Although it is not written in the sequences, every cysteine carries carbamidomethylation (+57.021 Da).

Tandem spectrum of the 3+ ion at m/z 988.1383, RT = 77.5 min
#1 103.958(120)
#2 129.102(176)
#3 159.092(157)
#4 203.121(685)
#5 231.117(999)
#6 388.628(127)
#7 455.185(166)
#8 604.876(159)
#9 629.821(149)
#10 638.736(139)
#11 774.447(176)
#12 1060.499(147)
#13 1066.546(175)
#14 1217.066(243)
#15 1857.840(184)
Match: MVIWGANAYVTDEDSMIYEGIRDVSK - 60%
Measured neutral mass: 2961.393 Da
Fragment assignments:
#1 103.958(120) ?
#2 129.102(176) y1-H2O
#3 159.092(157) imm(W)
#4 203.121(685) a2
#5 231.117(999) b2
#6 388.628(127) ?
#7 455.185(166) ?
#8 604.876(159) ?
#9 629.821(149) ?
#10 638.736(139) ?
#11 774.447(176) y7
#12 1060.499(147) y18++
#13 1066.546(175) y9
#14 1217.066(243) y22++
#15 1857.840(184) y16

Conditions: The sample comes from Homo sapiens. Sample details: run type: fraction series; material: kidney cortex biopsy, pooled; fraction: gel slice 18. The digest was prepared with trypsin. Instrument | Q Exactive HF.